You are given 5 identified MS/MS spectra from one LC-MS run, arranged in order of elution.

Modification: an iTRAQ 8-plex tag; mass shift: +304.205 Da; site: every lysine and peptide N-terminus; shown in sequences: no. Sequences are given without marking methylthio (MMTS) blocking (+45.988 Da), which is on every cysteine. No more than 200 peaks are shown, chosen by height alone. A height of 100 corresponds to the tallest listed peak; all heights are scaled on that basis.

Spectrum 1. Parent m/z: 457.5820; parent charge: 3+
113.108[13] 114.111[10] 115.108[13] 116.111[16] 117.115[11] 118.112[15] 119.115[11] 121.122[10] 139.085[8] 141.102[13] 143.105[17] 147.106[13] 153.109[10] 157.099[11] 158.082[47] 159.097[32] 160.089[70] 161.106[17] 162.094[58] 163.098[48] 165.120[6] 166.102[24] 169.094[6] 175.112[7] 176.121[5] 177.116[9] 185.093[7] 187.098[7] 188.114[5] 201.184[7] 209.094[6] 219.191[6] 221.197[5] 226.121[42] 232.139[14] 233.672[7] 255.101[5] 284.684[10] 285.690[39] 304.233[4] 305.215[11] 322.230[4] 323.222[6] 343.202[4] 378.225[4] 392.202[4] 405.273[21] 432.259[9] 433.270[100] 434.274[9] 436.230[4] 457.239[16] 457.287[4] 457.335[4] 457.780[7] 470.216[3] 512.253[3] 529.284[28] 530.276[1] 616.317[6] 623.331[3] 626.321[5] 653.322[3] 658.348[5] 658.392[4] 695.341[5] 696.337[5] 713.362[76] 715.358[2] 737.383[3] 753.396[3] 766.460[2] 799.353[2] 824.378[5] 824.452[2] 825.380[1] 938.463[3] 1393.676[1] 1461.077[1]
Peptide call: QPQPSPAEGR
Confidence: strong, 90%
Bond coverage: 3 of 9
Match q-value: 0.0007
Organism: Homo sapiens
Order taken from the database: P2-Q3, P4-E8, G9-R10
Assigned peaks: reporter ion 113.108, reporter ion 114.111, reporter ion 115.108, reporter ion 116.111, reporter ion 117.115, reporter ion 118.112, reporter ion 119.115, reporter ion 121.122, y2 232.139, a1 405.273, b1 433.270, b1 iso1 434.274, y5-NH3 512.253, b3 658.392, y7-H2O 695.341, y7-NH3 696.337, y7 713.362, y8-NH3 824.378, b5-H2O 824.452, y8-NH3 iso1 825.380, y9 938.463

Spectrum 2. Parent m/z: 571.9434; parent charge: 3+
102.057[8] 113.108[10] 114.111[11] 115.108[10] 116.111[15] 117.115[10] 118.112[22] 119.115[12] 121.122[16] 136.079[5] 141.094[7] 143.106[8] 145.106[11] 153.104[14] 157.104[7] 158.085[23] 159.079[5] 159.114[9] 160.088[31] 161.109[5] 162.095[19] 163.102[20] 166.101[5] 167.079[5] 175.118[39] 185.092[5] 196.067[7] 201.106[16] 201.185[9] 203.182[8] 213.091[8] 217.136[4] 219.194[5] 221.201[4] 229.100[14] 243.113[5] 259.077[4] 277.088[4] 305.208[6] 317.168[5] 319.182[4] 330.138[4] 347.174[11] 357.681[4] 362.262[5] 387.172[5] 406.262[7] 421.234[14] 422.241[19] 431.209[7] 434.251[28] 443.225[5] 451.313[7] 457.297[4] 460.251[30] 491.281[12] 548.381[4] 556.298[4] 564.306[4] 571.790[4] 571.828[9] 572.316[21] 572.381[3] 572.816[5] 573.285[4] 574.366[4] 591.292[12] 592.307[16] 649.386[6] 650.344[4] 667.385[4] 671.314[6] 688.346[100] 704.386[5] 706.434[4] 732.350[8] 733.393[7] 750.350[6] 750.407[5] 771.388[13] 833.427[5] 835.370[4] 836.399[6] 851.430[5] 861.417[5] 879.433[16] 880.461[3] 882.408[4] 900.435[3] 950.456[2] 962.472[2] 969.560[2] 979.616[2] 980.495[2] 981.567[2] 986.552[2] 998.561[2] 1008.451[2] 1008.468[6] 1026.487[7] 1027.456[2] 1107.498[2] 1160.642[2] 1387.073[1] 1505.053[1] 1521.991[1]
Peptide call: EGTGTEM(ox)PMIGDR
Confidence: very strong, 99%
Bond coverage: 9 of 12
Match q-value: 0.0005
Organism: Homo sapiens
Order taken from the database: T3-T5, G11-D12
Assigned peaks: reporter ion 113.108, reporter ion 114.111, reporter ion 115.108, reporter ion 116.111, reporter ion 117.115, reporter ion 118.112, reporter ion 119.115, reporter ion 121.122, y1 175.118, y3-NH3 330.138, y3 347.174, a1 406.262, b1 434.251, y4-NH3 443.225, y4 460.251, b2 491.281, y5 591.292, y6-NH3 671.314, y6 688.346, b5 750.407, y7-CH4SO 771.388, y7 835.370, b6-H2O 861.417, b6 879.433, b7-CH4SO 962.472, b7-H2O 1008.468, b7 1026.487

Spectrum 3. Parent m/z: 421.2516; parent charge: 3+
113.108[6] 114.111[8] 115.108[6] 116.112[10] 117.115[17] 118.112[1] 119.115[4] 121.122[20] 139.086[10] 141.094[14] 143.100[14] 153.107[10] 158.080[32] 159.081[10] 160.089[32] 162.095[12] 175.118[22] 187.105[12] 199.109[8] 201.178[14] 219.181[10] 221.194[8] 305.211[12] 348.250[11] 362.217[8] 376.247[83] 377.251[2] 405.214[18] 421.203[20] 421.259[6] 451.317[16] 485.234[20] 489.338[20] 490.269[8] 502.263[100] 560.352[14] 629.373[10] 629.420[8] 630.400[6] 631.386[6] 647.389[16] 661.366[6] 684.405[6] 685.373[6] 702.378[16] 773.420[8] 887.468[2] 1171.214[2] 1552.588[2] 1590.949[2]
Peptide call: AIASIPTER
Confidence: very strong, 99%
Bond coverage: 6 of 8
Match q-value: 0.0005
Organism: Homo sapiens
Order taken from the database: S4-I5, T7-E8
Assigned peaks: reporter ion 113.108, reporter ion 114.111, reporter ion 115.108, reporter ion 116.112, reporter ion 117.115, reporter ion 118.112, reporter ion 119.115, reporter ion 121.122, y1 175.118, int(PT) 199.109, cleaved tag 305.211, a1 348.250, b1 376.247, b1 iso1 377.251, y3 405.214, y4-NH3 485.234, b2 489.338, y4 502.263, y6 702.378, y7 773.420

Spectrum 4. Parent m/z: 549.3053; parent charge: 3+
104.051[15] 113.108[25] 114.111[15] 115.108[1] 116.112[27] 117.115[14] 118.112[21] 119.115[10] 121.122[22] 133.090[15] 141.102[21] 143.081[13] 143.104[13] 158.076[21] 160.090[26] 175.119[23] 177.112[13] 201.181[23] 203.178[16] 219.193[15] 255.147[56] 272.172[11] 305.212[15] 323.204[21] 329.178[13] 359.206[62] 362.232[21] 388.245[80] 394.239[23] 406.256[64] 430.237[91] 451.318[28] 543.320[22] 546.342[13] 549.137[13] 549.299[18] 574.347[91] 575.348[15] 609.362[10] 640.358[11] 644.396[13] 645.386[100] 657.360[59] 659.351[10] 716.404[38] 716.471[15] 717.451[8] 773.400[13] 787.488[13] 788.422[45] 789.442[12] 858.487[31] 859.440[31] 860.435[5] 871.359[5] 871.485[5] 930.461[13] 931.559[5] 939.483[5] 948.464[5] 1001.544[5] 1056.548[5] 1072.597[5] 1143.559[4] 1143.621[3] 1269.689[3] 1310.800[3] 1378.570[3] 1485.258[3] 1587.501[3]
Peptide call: TPAAAAAMNLASPR
Confidence: very strong, 99%
Bond coverage: 12 of 13
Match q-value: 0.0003
Organism: Homo sapiens
Order taken from the database: P2-A3
Assigned peaks: immonium M 104.051, reporter ion 113.108, reporter ion 114.111, reporter ion 115.108, reporter ion 116.112, reporter ion 117.115, reporter ion 118.112, reporter ion 119.115, reporter ion 121.122, int(AA) 143.081, y1 175.119, y2-NH3 255.147, y2 272.172, cleaved tag 305.212, y3 359.206, b1 406.256, y4 430.237, y5 543.320, a3 546.342, prec³⁺ 549.299, b3 574.347, b3 iso1 575.348, b4 645.386, y6 657.360, y7 788.422, b7 858.487, y8 859.440, y8 iso1 860.435, y9 930.461, b11-H2O 1269.689

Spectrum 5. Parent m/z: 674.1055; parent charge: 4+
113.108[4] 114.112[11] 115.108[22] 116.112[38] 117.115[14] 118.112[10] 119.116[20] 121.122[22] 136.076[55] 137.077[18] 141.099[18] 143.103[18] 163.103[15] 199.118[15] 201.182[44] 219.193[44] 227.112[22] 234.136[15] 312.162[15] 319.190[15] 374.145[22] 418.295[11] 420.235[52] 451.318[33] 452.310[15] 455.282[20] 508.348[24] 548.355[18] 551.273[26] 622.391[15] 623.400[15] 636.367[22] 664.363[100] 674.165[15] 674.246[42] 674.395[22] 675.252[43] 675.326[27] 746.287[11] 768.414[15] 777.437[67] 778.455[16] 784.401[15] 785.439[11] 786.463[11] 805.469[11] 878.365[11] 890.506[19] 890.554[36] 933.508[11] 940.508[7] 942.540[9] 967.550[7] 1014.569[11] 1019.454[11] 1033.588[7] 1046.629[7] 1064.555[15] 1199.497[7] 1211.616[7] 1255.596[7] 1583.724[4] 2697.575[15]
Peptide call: DMIILPEM(ox)VGSM(ox)VGVYNGK
Confidence: strong, 90%
Bond coverage: 8 of 18
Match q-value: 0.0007
Organism: Homo sapiens
Order taken from the database: L5-V15
Assigned peaks: reporter ion 113.108, reporter ion 114.112, reporter ion 115.108, reporter ion 116.112, reporter ion 117.115, reporter ion 118.112, reporter ion 119.116, reporter ion 121.122, immonium Y 136.076, b1 420.235, y1 451.318, y2 508.348, b2 551.273, y3 622.391, a3 636.367, b3 664.363, y4-NH3 768.414, b4 777.437, y4 785.439

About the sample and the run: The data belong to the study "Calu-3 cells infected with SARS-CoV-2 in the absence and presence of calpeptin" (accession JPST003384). Taxonomy: Homo sapiens. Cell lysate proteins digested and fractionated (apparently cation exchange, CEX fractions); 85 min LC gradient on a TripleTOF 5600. Protease: trypsin. Run on TripleTOF 5600.